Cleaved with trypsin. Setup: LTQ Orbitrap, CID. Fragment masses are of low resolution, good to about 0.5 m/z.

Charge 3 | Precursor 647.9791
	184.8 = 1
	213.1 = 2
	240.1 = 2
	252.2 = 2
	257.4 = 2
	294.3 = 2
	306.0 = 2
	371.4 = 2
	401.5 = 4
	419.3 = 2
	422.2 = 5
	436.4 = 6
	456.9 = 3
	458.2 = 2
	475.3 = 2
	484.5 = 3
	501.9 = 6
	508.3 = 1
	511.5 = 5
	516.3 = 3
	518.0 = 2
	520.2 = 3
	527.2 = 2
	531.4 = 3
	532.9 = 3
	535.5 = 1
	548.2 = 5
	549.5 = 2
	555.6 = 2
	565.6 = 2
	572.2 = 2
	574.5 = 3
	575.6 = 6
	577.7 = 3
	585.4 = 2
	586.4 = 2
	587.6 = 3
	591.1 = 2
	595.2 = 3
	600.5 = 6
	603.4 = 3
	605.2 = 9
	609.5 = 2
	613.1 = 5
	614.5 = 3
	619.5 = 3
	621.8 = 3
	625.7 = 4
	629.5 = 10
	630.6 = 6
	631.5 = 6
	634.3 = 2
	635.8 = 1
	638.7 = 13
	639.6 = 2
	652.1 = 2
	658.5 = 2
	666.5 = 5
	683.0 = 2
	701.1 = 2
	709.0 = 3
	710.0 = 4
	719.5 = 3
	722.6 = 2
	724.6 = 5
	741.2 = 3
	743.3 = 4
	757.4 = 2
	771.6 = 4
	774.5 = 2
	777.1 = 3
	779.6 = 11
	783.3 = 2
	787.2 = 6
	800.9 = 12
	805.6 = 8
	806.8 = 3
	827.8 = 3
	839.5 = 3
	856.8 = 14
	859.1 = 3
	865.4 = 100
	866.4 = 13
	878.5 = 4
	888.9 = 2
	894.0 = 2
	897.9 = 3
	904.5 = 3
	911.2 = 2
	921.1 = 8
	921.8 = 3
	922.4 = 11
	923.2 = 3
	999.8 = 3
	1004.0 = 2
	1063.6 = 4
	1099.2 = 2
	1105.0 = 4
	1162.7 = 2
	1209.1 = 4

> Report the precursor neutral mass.
In daltons, 1940.915, from (m/z − 1.00728) × 3.

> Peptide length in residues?
Number of residues: 17.

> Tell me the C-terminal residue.
That is lysine (K).

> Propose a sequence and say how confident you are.
VLEDNFGEDEMAVAFKK
Confidence in the match: 99%

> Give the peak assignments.
213.1 b2, 422.2 y3, 800.9 y14 2+, 856.8 y15-H2O 2+ or y15-NH3 2+, 865.4 y15 2+, 904.5 b8, 922.4 y16 2+

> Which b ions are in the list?
b2 and b8.

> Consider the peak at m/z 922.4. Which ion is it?
The peak at m/z 922.4 is y16 2+: the last 16 residues (LEDNFGEDEMAVAFKK), charge 2+.